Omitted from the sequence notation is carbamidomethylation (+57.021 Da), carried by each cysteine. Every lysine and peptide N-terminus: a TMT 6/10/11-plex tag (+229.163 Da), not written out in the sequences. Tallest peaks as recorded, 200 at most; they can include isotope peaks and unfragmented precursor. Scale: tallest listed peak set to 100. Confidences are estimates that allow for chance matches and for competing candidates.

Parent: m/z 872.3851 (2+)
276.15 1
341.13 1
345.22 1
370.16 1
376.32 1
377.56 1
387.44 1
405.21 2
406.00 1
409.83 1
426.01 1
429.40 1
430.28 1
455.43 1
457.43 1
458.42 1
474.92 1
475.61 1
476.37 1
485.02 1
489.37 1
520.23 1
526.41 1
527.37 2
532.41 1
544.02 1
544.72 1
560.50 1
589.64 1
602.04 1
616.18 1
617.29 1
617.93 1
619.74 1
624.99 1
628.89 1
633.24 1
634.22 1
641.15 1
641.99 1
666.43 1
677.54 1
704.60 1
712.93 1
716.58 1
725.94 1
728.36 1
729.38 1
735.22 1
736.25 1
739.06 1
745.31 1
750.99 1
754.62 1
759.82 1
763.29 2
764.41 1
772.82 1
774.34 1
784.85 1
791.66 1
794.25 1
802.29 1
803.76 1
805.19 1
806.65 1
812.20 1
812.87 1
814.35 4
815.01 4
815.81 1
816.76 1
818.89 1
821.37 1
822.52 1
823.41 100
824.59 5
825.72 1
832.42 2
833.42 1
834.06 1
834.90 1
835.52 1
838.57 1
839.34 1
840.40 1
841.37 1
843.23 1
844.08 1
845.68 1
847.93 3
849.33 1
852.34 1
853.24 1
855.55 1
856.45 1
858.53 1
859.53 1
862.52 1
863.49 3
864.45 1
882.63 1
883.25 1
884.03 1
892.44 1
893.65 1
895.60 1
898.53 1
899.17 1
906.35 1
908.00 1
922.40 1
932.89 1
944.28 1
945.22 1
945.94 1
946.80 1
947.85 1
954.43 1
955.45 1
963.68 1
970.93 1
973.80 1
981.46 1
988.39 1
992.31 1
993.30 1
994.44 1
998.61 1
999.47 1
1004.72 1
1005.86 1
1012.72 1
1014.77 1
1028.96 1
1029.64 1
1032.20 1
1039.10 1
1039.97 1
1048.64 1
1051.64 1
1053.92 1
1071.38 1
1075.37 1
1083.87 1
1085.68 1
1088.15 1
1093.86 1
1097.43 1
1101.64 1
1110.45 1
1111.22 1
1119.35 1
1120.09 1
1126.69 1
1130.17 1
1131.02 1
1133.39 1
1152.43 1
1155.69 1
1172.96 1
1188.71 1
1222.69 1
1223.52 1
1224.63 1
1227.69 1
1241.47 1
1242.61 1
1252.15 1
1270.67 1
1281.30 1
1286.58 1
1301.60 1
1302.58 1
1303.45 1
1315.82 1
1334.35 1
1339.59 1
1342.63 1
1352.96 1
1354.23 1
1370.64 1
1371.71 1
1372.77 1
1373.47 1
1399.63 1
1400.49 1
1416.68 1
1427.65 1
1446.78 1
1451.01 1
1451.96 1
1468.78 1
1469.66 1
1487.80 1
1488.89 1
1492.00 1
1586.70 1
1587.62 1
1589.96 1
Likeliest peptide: DIS(+79.97)NLEENDETR
Certainty: 0.90
Modifications: phosphorylation on S3
Formula: C64[13C]4H112N18[15N]O32P
Theoretical neutral mass: 1742.7563 Da
Intensity explained: 56%
Bonds covered: 0 of 11
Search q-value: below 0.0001
Taxon: Mus musculus
Neutral mass: 1742.756 Da
Peak assignments: 527.37 (b3-H3PO4) | 823.41 (precursor-H3PO4^2) | 863.49 (precursor-H2O^2)

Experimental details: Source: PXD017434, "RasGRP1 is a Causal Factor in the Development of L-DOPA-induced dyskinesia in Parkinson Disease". Source organism: Mus musculus. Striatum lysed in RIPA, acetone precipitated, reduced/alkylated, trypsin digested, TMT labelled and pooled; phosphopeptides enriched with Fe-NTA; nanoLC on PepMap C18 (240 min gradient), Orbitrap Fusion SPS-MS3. Sample conditions: material: striatum; treatment: L-DOPA; extract: phosphopeptide enrichment (Fe-NTA). Digested with trypsin. The instrument in this experiment was Orbitrap Fusion; ions were fragmented by CID. The fragment scans are low resolution (about ±0.5 m/z).